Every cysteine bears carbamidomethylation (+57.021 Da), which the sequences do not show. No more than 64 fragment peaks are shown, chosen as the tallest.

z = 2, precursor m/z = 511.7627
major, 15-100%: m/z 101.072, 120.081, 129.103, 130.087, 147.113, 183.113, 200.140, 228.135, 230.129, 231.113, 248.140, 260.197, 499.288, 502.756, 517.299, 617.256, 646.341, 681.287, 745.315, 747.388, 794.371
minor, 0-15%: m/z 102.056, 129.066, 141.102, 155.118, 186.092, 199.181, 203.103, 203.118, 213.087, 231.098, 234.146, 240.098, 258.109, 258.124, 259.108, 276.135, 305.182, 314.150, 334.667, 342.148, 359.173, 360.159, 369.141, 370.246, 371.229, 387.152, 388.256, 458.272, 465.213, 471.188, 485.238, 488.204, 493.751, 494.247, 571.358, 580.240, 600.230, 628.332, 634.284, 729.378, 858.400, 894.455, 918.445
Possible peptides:
1. QFTEEQLK	99%
Elemental formula: C45H71N11O16
Calculated mass: 1021.5080 Da
Mass error: +2.8 ppm
Intensity explained: 57%
Backbone bonds with an ion: 7 of 7
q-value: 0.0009
Protein match: Myophilin-like isoform X1 (LOC116302598, A0A6P8IMJ4)
Location: 157-164
Measured neutral mass: 1021.511 Da
Peaks accounted for:
- y1, 147.113
- y2, 260.197
- y3, 388.256
- y4, 517.299
- y5, 646.341
- y6, 747.388
- y7, 894.455
- b2, 276.135
- y1-H2O, 129.103
- y1-NH3, 130.087
- y3-H2O, 370.246
- y3-NH3, 371.229
- y4-H2O, 499.288
- y5-H2O, 628.332
- y6-H2O, 729.378
- b2-H2O, 258.124
- b2-NH3, 259.108
- b3-H2O, 359.173
- b3-NH3, 360.159
- b5-H2O, 617.256
- b6-H2O, 745.315
- b7-H2O, 858.400
- a1, 101.072
- a2, 248.140
- prec-H2O²⁺, 502.756
- int TE-CO, 203.103
- int TE-H2O, 213.087
- int TE, 231.098
- int EQ-H2O, 240.098
- int EQ, 258.109
- int EEQ-H2O, 369.141
- int EEQ, 387.152
- immonium E, 102.056
- immonium F, 120.081

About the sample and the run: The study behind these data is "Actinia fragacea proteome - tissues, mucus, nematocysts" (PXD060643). Species: Actinia fragacea. Sample conditions: extract: SDT buffer protein extract, trypsin digest. The digestion used trypsin. Acquired on Q Exactive HF with HCD.